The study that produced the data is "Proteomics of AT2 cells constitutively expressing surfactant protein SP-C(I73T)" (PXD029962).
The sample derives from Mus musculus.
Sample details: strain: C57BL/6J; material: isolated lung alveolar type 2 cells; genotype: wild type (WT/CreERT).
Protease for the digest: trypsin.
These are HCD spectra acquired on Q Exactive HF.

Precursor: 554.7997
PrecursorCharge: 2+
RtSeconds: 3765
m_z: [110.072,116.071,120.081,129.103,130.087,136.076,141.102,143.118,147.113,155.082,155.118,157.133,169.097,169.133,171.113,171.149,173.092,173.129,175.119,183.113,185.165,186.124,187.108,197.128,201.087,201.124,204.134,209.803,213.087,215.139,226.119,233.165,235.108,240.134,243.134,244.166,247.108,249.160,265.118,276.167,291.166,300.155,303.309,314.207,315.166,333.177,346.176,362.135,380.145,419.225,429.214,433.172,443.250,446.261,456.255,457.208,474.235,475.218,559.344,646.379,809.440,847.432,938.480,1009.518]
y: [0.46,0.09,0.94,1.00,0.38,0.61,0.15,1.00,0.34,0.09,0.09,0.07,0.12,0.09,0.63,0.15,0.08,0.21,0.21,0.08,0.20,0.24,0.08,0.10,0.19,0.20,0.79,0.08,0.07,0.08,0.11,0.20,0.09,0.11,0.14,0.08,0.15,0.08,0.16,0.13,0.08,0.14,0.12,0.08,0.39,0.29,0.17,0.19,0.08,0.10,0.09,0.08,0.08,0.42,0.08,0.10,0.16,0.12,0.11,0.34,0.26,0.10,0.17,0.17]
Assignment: VAEYSILEGK
Est. probability: 0.99
PTMs: none
Mass error: +3.3 ppm
Matched intensity: 63%
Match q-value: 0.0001
Protein: Centrosomal protein of 120 kDa (Cep120, Q7TSG1)
Organism: Mus musculus
Precursor neutral mass: 1107.585 Da
Residues the ladder does not order: none
What each peak is: 129.103 is y1-H2O, 130.087 is y1-NH3, 136.076 is immonium Y, 143.118 is a2, 147.113 is y1, 171.113 is b2, 173.092 is int AE-CO, 173.129 is int SI-CO, 183.113 is int SI-H2O, 186.124 is y2-H2O, 187.108 is y2-NH3, 201.087 is int AE, 201.124 is int SI, 204.134 is y2, 215.139 is int LE-CO, 243.134 is int LE, 300.155 is b3, 314.207 is int SIL, 315.166 is y3-H2O, 333.177 is y3, 362.135 is int EYS-H2O, 380.145 is int EYS, 443.250 is int SILE, 446.261 is y4, 559.344 is y5, 646.379 is y6, 809.440 is y7, 938.480 is y8, 1009.518 is y9